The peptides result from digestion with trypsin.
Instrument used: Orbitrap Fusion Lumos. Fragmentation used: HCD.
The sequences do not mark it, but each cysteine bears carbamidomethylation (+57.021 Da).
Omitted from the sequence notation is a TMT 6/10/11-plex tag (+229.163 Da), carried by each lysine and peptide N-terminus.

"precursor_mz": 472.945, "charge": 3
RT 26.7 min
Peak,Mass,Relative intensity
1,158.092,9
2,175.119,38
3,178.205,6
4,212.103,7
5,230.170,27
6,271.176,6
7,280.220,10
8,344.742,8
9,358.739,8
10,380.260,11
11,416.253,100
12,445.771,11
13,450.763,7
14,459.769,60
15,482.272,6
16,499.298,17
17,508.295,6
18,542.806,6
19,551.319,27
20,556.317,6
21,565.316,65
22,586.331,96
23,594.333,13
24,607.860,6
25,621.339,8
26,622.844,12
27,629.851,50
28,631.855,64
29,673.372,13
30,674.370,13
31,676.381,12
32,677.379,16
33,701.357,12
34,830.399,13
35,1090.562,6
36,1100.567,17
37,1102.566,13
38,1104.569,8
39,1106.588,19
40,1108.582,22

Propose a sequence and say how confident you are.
{"KEDSPNLR": "confident"}

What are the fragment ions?
y1 +R = 175.119 | y4 +PNL = 499.298 | y5 +S = 586.331 | y6 +D = 701.357 | y7 +E = 830.399 | b2++ +KE = 358.739 | b3++ +D = 416.253 | b4++ +S = 459.769 | b5++ +P = 508.295 | b6++ +N = 565.316 | y1-NH3 = 158.092 | y2-NH3 = 271.176 | y4-NH3 = 482.272 | b4-H2O++ = 450.763 | internal-PN = 212.103 | whole tag = 230.170

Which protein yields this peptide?
Glutathione S-transferase omega-1 (Gsto1, O09131), residues 136 to 143.

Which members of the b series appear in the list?
b2, b3, b4, b5 and b6.

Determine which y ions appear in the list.
y1, y4, y5, y6 and y7.